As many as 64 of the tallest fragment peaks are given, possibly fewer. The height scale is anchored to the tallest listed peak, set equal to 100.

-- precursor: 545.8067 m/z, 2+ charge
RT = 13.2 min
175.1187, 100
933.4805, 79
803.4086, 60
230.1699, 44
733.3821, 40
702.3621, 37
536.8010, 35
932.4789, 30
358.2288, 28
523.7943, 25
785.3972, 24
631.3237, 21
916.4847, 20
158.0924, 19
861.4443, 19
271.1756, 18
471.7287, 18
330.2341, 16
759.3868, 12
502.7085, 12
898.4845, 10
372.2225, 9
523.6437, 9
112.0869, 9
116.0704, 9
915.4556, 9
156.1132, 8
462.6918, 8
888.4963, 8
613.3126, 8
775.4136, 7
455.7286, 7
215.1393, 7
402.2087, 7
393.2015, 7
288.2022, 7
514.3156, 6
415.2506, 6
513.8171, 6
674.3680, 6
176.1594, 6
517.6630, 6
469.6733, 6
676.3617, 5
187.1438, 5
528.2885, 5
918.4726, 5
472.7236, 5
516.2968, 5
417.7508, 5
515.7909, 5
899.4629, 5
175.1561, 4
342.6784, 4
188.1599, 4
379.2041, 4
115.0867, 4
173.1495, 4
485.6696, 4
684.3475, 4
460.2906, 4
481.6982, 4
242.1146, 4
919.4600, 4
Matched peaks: 175.1187 (y1+), 288.2022 (y2+), 460.2906 (y4+), 676.3617 (y6+), 733.3821 (y7+), 358.2288 (b1+), 415.2506 (b2+), 631.3237 (b4+), 702.3621 (b5+), 803.4086 (b6+), 916.4847 (b7+), 158.0924 (y1-NH3+), 271.1756 (y2-NH3+), 372.2225 (y3-NH3+), 613.3126 (b4-H2O+), 684.3475 (b5-H2O+), 785.3972 (b6-H2O+), 898.4845 (b7-H2O+), 899.4629 (b7-NH3+), 330.2341 (a1+), 516.2968 (a3+), 674.3680 (a5+), 775.4136 (a6+), 888.4963 (a7+), 536.8010 (precursor-H2O++), 187.1438 (internal TL-CO), 215.1393 (internal TL), 112.0869 (imm. R-NH3), 230.1699 (whole tag)
Ranked matches:
* [TMT6plex]-QGESATLR (99%)
Elemental formula: C42[13C]4H80N13[15N]O16
Theoretical neutral mass: 1089.5981 Da
Precursor mass error: +0.7 ppm
Bonds covered: 6 of 7
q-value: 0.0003
Precursor neutral mass: 1089.599 Da
Order taken from the database: E3-S4

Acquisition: Species of origin: Mus musculus. The sample: material: brain; tmt mix: wobbler and wild type; fraction: 12. The protease used was trypsin. Measurements were performed with Q Exactive as the instrument.